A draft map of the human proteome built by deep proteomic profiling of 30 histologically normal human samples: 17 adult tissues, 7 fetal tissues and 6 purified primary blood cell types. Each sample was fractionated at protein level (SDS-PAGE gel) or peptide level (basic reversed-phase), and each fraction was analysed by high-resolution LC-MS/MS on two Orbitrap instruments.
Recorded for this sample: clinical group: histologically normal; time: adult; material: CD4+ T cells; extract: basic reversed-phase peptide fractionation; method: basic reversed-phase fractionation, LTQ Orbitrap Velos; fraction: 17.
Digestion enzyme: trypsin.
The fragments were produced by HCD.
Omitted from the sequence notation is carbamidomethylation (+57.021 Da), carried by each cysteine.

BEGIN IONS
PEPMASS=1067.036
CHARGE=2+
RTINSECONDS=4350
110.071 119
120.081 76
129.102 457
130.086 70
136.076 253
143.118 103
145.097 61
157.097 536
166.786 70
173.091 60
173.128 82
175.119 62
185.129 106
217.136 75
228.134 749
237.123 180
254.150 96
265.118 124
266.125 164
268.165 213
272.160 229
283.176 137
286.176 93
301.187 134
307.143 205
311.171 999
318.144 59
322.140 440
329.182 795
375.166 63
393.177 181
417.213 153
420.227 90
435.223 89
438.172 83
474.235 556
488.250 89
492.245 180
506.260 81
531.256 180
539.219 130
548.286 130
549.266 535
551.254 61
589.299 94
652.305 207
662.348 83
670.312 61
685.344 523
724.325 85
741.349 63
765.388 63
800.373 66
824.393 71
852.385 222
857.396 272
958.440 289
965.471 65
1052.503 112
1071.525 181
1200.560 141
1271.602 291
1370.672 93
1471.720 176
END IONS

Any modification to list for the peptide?
Yes: carbamylation on the N-terminus.

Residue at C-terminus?
Lysine (K)

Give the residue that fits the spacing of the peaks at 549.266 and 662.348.
The residue matching the gap of 113.082 is leucine or isoleucine (L/I), residue mass 113.084.

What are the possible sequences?
1) (carb)-LATYGITVAELTGDHQLCK (99%)

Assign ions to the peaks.
H immonium (110.071) | a1 (129.102) | y1-NH3 (130.086) | Y immonium (136.076) | int(AT-CO) (145.097) | b1 (157.097) | int(AT) (173.091) | b2 (228.134) | int(TY-CO) (237.123) | int(GIT-H2O) (254.150) | int(TY) (265.118) | int(HQ) (266.125) | int(GIT) (272.160) | a3 (301.187) | y2 (307.143) | b3-H2O (311.171) | int(TYG) (322.140) | b3 (329.182) | int(ATYG) (393.177) | y3 (420.227) | int(TYGI) (435.223) | int(GDHQ) (438.172) | b4-H2O (474.235) | b4 (492.245) | b5-H2O (531.256) | y4 (548.286) | b5 (549.266) | b6 (662.348) | y5 (685.344) | y6 (800.373) | y7 (857.396) | y8 (958.440) | y9 (1071.525) | y10 (1200.560) | y11 (1271.602) | y12 (1370.672) | y13 (1471.720)

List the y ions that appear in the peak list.
y2, y3, y4, y5, y6, y7, y8, y9, y10, y11, y12 and y13.

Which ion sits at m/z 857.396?
m/z 857.396 is y7: the last 7 residues (GDHQLCK), charge 1+.